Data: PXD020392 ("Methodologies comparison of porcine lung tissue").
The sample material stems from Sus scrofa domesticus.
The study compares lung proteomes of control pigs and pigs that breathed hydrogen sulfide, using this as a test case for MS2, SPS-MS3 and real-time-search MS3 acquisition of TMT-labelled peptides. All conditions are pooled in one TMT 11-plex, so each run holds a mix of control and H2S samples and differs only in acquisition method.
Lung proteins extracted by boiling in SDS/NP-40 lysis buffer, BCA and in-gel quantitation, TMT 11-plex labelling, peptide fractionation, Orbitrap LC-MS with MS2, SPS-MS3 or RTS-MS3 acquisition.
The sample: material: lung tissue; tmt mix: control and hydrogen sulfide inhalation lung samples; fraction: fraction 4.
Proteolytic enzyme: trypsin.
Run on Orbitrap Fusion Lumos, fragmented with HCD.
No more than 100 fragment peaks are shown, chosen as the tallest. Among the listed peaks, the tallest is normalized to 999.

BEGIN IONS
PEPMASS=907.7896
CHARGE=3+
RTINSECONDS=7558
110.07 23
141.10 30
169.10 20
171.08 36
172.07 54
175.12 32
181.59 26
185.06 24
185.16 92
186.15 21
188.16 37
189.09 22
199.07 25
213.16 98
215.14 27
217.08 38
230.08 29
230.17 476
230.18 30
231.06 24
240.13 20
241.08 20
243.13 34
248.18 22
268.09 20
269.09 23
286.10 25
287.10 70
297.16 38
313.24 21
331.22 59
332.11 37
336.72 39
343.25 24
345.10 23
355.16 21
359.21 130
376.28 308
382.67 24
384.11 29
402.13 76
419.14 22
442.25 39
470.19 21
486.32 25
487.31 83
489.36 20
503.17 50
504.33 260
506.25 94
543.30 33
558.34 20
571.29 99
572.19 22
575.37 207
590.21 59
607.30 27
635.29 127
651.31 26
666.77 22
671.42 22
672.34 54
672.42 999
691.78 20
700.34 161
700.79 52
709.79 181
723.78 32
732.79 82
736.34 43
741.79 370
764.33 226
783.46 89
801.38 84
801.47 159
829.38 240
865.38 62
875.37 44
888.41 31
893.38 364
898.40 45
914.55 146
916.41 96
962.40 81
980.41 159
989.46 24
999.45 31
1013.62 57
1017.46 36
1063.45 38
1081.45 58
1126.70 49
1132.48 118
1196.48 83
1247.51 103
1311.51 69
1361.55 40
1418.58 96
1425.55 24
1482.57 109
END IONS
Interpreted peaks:
mz,ion
376.28,y1 +K(tmt)
504.33,y2 +Q
575.37,y3 +A
672.42,y4 +P
336.72,y4^2
801.47,y5 +E
914.55,y6 +L
1013.62,y7 +V
1126.70,y8 +L
359.21,b1 +(tmt)-E
506.25,b2 +M(ox)
635.29,b3 +E
764.33,b4 +E
893.38,b5 +E
980.41,b6 +S
1081.45,b7 +T
1196.48,b8 +D
1311.51,b9 +D
1425.55,b10 +N
1482.57,b11 +G
486.32,y2-H2O
487.31,y2-NH3
558.34,y3-NH3
783.46,y5-H2O
442.25,b2-CH4SO
571.29,b3-CH4SO
700.34,b4-CH4SO
829.38,b5-CH4SO
875.37,b5-H2O
916.41,b6-CH4SO
962.40,b6-H2O
1017.46,b7-CH4SO
1063.45,b7-H2O
1132.48,b8-CH4SO
1247.51,b9-CH4SO
1361.55,b10-CH4SO
1418.58,b11-CH4SO
331.22,a1
607.30,a3
736.34,a4
865.38,a5
141.10,int(PA-CO)
169.10,int(PA)
171.08,int(ST-H2O)
172.07,int(NG)
185.16,int(LV-CO)
189.09,int(ST)
199.07,int(ES-H2O)
213.16,int(LV)
215.14,int(LE-CO)
217.08,int(ES)
230.08,int(DN)
231.06,int(DD)
243.13,int(LE)
287.10,int(DNG)
297.16,int(PAQ)
332.11,int(TDD)
345.10,int(DDN)
402.13,int(DDNG)
419.14,int(STDD)
230.17,cleaved tag
Candidates, best first:
1. (tmt)-EM(ox)EEESTDDNGILVLEPAQK(tmt): 99%
Error: +0.1 ppm; Share of listed intensity explained: 79%; Bond coverage: 19 of 19; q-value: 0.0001; Precursor neutral mass: 2720.347 Da; Order not fixed by the main ion series: none